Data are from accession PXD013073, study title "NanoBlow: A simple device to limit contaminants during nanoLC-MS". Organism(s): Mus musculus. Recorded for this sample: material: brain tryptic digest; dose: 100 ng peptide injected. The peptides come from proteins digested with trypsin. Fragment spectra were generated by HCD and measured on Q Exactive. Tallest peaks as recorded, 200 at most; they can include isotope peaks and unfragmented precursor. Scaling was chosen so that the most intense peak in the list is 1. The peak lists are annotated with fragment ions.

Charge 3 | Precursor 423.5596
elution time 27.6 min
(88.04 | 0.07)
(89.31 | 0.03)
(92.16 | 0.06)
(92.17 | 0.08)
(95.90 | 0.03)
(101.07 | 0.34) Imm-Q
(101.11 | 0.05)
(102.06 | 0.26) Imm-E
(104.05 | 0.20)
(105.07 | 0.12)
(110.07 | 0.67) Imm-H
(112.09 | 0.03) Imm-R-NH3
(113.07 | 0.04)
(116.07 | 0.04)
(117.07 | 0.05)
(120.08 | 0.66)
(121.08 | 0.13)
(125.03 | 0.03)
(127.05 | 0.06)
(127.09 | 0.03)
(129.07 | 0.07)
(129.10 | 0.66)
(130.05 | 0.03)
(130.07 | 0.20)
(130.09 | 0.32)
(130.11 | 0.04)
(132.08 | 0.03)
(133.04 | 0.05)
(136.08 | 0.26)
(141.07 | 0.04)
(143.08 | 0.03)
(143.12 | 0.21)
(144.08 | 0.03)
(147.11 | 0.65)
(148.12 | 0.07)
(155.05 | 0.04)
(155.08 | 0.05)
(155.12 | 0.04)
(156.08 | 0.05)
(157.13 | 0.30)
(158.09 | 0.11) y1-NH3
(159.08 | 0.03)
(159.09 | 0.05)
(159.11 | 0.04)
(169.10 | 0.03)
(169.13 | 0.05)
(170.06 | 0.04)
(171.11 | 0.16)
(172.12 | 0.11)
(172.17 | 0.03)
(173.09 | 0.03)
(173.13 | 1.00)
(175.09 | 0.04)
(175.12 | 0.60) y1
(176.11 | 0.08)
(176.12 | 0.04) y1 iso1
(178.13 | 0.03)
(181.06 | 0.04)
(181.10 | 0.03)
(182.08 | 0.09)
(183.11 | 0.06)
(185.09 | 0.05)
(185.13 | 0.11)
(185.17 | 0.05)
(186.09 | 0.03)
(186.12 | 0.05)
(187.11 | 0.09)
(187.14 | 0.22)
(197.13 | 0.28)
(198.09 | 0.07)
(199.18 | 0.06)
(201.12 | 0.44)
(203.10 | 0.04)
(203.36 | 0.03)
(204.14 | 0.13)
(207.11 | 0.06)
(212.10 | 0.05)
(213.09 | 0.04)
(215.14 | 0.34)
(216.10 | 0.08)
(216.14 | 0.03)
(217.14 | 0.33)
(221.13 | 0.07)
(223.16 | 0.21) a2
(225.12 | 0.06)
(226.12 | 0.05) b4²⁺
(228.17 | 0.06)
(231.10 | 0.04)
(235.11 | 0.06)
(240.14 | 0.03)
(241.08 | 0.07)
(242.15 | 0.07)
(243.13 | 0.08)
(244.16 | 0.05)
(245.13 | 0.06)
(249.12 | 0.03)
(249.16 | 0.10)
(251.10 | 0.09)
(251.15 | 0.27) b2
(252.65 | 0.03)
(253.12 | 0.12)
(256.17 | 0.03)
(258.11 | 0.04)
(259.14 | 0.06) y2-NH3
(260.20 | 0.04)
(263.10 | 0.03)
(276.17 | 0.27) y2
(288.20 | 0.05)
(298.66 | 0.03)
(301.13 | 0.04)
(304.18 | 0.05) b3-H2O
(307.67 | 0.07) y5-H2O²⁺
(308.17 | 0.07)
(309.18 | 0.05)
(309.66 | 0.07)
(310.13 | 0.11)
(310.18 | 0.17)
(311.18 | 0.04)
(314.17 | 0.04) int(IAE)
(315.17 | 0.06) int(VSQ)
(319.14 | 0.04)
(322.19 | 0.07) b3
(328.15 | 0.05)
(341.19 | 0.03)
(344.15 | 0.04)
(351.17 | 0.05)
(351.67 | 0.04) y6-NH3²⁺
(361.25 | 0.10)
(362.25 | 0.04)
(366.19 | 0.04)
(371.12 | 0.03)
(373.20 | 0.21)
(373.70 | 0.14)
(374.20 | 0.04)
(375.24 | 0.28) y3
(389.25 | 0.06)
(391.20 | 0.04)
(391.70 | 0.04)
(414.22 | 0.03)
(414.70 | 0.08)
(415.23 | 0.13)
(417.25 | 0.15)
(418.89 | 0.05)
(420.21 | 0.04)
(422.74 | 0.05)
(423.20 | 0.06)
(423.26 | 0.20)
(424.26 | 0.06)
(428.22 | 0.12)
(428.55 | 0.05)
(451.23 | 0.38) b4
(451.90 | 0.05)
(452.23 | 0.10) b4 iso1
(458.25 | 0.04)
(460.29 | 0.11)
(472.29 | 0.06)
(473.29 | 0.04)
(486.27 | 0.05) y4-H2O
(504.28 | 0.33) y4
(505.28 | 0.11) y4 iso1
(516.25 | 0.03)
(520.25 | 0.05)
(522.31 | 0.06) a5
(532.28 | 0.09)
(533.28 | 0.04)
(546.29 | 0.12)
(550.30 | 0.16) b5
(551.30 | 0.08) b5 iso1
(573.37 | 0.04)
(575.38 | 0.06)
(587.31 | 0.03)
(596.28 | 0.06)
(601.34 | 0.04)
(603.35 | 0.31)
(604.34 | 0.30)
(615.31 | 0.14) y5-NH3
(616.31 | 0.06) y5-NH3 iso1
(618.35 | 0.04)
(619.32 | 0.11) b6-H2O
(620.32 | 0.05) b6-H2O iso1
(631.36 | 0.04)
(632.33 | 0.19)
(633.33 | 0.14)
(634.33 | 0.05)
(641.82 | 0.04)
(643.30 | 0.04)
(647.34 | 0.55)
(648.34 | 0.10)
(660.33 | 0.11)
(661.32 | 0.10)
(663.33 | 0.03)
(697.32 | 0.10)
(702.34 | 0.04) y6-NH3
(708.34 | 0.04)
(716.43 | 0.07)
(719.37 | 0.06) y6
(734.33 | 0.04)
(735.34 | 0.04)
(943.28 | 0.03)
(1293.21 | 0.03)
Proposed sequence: HIAEVSQEVTR [99%]
Mods: none
Theoretical neutral mass: 1267.6521 Da
Error: +3.9 ppm
Share of listed intensity explained: 24%
Bond coverage: 8 of 10
Neutral mass: 1267.657 Da
Order taken from the database: H1-I2, S6-Q7